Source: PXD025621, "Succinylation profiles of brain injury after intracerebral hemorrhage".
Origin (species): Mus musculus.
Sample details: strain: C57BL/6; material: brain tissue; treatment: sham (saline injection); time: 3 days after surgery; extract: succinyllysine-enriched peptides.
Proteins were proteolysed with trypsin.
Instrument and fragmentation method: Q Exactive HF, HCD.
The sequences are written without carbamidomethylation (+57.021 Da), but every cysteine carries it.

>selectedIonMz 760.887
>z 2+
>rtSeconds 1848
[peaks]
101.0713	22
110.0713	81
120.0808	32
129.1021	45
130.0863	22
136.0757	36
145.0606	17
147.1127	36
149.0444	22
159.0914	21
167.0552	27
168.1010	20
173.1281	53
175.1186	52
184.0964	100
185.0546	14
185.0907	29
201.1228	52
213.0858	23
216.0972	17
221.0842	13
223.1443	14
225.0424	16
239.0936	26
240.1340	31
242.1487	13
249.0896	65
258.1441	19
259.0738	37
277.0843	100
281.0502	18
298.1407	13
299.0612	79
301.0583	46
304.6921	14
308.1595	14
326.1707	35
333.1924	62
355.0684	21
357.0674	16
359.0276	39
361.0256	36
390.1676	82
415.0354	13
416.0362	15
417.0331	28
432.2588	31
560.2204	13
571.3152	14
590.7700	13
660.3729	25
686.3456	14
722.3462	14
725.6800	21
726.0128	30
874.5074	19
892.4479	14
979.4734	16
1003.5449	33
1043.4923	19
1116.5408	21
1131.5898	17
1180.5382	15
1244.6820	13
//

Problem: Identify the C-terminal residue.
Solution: K, lysine.

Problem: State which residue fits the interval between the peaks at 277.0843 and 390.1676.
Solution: Peak-to-peak difference 113.0833; matches leucine or isoleucine (L/I), residue mass 113.0841.

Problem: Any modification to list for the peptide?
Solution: Yes, the following: oxidation on M1 and succinylation on K8.

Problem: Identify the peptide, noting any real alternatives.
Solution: M(ox)ELQETIK(succ)VWK (near certain, 99%)

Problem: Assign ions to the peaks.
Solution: y(1)+ (147.1127) | y(2)+ (333.1924) | y(3)+ (432.2588) | y(4)+ (660.3729) | y(6)+ (874.5074) | y(7)+ (1003.5449) | y(8)+ (1131.5898) | y(9)+ (1244.6820) | b(2)+ (277.0843) | b(3)+ (390.1676) | y(1)-H2O+ (129.1021) | y(1)-NH3+ (130.0863) | b(2)-CH4SO+ (213.0858) | b(2)-H2O+ (259.0738) | b(3)-CH4SO+ (326.1707) | a(2)+ (249.0896) | imm(Q) (101.0713) | imm(W) (159.0914)

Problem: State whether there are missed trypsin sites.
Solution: Zero.

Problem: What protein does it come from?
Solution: NADH dehydrogenase [ubiquinone] 1 alpha subcomplex subunit 6 (Ndufa6, Q9CQZ5), residues 91 to 101.